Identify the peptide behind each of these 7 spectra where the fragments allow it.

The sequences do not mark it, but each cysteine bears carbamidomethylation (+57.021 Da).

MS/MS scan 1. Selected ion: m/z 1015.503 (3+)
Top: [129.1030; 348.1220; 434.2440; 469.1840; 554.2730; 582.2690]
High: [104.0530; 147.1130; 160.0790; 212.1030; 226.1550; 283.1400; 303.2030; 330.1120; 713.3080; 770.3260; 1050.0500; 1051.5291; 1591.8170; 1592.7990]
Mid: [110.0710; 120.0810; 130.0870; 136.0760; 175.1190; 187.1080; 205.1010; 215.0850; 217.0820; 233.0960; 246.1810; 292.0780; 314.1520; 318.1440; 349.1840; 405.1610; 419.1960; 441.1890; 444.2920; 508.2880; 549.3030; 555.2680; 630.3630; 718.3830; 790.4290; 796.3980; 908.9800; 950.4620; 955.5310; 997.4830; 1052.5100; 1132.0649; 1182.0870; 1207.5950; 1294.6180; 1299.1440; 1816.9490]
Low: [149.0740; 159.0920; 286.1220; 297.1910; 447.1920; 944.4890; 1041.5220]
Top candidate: MTDVSFTYPNAPKPSLSGVTCQLSLSSR as its M+1 isotope (near certain, 99%)
Fragment assignments:
175.12 y1
349.18 y3
549.30 y5
790.43 y7
950.46 y8
1051.53 y9
1207.60 y11
1294.62 y12
1591.82 y15
796.40 y15 2+
1816.95 y17
908.98 y17 2+
944.49 y18 2+
1050.05 y20 2+
1182.09 y22 2+
1299.14 y24 2+
233.10 b2
348.12 b3
447.19 b4
1041.52 y20-NH3 2+
215.09 b2-H2O
330.11 b3-H2O
205.10 a2
419.20 a4
283.14 int(PNA)
297.19 int(APK)
508.29 int(PNAPK)
104.05 imm(M)
120.08 imm(F)
136.08 imm(Y)

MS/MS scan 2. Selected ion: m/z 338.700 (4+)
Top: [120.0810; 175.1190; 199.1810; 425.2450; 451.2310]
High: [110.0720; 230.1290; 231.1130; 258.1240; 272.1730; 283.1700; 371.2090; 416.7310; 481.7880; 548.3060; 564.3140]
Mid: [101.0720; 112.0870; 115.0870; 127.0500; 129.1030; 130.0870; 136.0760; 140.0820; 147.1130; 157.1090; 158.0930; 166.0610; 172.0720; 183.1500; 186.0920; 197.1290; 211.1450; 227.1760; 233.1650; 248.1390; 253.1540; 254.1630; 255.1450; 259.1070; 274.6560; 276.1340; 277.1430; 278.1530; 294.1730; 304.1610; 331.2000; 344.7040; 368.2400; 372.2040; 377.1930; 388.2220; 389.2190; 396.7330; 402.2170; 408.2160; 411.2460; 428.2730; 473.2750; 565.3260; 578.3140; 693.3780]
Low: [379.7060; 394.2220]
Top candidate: QFLLGNLHRPR as its M+1 isotope (near certain, 99%)
Fragment assignments:
175.12 y1
272.17 y2
428.27 y3
565.33 y4
283.17 y4 2+
396.73 y6 2+
425.25 y7 2+
481.79 y8 2+
276.13 b2
389.22 b3
157.11 y1-H2O
158.09 y1-NH3
254.16 y2-H2O
255.15 y2-NH3
411.25 y3-NH3
548.31 y4-NH3
274.66 y4-NH3 2+
331.20 y5-NH3 2+
388.22 y6-NH3 2+
416.73 y7-NH3 2+
473.28 y8-NH3 2+
258.12 b2-H2O
259.11 b2-NH3
371.21 b3-H2O
101.07 a1
248.14 a2
172.07 int(GN)
199.18 int(LL-CO)
227.18 int(LL)
110.07 imm(H)
112.09 imm(R-NH3)
120.08 imm(F)

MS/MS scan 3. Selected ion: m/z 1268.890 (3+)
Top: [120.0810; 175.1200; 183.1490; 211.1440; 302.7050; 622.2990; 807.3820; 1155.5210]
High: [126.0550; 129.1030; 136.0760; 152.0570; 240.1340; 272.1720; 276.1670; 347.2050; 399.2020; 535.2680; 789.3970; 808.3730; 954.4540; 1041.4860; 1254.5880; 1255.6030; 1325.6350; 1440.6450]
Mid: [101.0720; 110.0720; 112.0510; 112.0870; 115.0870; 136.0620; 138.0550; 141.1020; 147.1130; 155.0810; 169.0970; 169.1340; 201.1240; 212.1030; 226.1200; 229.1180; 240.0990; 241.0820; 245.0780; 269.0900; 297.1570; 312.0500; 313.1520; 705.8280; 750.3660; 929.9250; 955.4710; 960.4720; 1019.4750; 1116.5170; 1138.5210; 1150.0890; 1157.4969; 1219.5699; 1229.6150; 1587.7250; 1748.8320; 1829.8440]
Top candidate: IPPGFGPVHGNS[Phospho]SPSGAYGN[Deamidated]GGQFDAVNSFGQSGMATR as its M+1 isotope (likely, 70%); else IPPGFGPVHGNSS[Phospho]PSGAYGNGGQFDAVNSFGQSGMATR as its M+2 isotope (long shot, 10%); else other (long shot, 20%)
Fragment assignments (best match):
175.12 y1
276.17 y2
347.21 y3
535.27 y5
622.30 y6
750.37 y7
807.38 y8
954.45 y9
1041.49 y10
1155.52 y11
1254.59 y12
1325.64 y13
1440.65 y14
1587.73 y15
1829.84 y18
211.14 b2
1229.62 b13-H3PO4
183.15 a2
155.08 int(PG)
313.15 int(PSGA)
399.20 int(PPGF)
101.07 imm(Q)
110.07 imm(H)
112.09 imm(R-NH3)
120.08 imm(F)
136.08 imm(Y)

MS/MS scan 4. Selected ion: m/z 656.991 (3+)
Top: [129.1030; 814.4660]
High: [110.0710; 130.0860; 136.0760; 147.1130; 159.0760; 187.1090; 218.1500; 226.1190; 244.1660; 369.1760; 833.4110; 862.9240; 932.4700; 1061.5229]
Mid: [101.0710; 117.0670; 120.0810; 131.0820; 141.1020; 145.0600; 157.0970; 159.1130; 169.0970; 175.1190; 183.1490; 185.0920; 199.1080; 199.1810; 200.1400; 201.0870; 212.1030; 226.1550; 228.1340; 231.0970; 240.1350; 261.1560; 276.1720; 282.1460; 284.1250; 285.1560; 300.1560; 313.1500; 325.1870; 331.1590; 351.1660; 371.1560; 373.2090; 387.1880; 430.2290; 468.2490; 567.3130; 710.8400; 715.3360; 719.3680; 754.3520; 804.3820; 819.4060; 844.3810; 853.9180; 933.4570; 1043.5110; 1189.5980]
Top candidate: GSVSAETFKEVSQREDAK as its M+1 isotope (near certain, 99%)
Fragment assignments:
147.11 y1
218.15 y2
833.41 y7
932.47 y8
1061.52 y9
1189.60 y10
719.37 y12 2+
819.41 y14 2+
862.92 y15 2+
145.06 b2
331.16 b4
129.10 y1-H2O
130.09 y1-NH3
200.14 y2-H2O
1043.51 y9-H2O
853.92 y15-H2O 2+
226.12 b3-H2O
313.15 b4-H2O
117.07 a2
387.19 int(VSAE)
101.07 imm(Q)
120.08 imm(F)

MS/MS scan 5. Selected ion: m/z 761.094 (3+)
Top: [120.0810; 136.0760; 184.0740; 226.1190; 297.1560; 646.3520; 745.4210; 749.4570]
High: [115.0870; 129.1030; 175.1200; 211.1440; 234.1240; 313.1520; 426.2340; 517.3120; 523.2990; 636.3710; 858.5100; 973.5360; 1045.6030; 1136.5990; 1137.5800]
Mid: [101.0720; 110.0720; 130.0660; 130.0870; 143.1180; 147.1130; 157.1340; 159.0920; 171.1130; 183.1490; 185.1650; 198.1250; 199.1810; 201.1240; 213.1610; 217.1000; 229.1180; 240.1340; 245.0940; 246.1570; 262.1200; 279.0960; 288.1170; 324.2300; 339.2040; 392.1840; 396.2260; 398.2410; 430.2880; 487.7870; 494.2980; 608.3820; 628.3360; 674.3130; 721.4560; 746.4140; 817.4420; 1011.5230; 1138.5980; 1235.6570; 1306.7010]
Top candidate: LPSGAPIIPQAVYDLVESALAR as its M+1 isotope (near certain, 99%)
Fragment assignments:
175.12 y1
246.16 y2
517.31 y5
646.35 y6
745.42 y7
858.51 y8
973.54 y9
1136.60 y10
1235.66 y11
1306.70 y12
211.14 b2
426.23 b5
636.37 b7
749.46 b8
1045.60 b11
628.34 y6-H2O
183.15 a2
398.24 a5
143.12 int(AV-CO)
171.11 int(AV)
185.17 int(LV-CO)
198.13 int(PQ-CO)
201.12 int(DL-CO)
213.16 int(LV)
226.12 int(PQ)
229.12 int(DL)
279.10 int(YD)
288.12 int(ESA)
297.16 int(PQA)
313.15 int(PSGA)
324.23 int(PII)
339.20 int(IPQ)
392.18 int(YDL)
396.23 int(PQAV)
674.31 int(PQAVYD)
101.07 imm(Q)
136.08 imm(Y)

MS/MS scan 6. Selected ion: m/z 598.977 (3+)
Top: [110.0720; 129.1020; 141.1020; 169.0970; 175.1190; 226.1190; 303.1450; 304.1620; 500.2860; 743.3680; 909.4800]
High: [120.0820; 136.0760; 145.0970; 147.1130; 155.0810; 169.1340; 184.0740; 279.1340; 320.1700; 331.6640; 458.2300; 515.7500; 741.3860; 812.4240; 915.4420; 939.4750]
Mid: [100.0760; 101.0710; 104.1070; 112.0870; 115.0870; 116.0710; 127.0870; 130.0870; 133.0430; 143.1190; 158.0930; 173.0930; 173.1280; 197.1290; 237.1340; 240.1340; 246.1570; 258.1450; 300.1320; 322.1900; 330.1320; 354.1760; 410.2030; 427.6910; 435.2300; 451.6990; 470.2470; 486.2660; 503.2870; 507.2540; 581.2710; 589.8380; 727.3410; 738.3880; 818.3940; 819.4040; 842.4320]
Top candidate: ATAASLNNAAPAGPSPQQK as its M+1 isotope (very likely, 90%)
Fragment assignments:
147.11 y1
500.29 y4
741.39 y7
812.42 y8
909.48 y9
173.09 b2
743.37 b8
129.10 y1-H2O
130.09 y1-NH3
258.15 y2-NH3
155.08 b2-H2O
226.12 b3-H2O
145.10 a2
240.13 int(AAP)
300.13 int(NNA)
354.18 int(PQQ)
410.20 int(PSPQ)
507.25 int(PAGPSP)
101.07 imm(Q)

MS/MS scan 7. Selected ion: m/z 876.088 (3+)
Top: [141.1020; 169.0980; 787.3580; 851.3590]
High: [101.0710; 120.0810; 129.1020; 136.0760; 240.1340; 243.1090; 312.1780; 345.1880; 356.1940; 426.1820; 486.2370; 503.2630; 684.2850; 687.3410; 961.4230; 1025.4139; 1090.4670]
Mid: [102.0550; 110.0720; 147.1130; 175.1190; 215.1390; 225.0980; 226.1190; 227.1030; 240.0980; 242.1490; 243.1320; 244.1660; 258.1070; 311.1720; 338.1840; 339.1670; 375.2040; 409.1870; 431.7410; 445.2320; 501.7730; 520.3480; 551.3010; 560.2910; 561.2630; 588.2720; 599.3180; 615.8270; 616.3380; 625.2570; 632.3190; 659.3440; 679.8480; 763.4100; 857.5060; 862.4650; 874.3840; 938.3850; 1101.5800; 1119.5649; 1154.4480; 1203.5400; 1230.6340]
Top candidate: APAPAGVSHTLVEQLESSPETDM[Oxidation]SR as its M+1 isotope (near certain, 98%)
Fragment assignments:
175.12 y1
409.19 y3
625.26 y5
851.36 y7
426.18 y7 2+
938.39 y8
1025.41 y9
1154.45 y10
169.10 b2
240.13 b3
445.23 b10 2+
501.77 b11 2+
551.30 b12 2+
1230.63 b13
615.83 b13 2+
679.85 b14 2+
345.19 y3-CH4SO
561.26 y5-CH4SO
787.36 y7-CH4SO
874.38 y8-CH4SO
961.42 y9-CH4SO
1090.47 y10-CH4SO
1203.54 y11-CH4SO
141.10 a2
226.12 int(PAG)
101.07 imm(Q)
102.06 imm(E)
110.07 imm(H)

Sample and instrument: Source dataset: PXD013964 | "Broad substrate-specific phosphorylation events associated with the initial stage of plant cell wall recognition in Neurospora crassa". Organism: Neurospora crassa. The digesting enzyme was trypsin. The spectra were recorded on Q Exactive.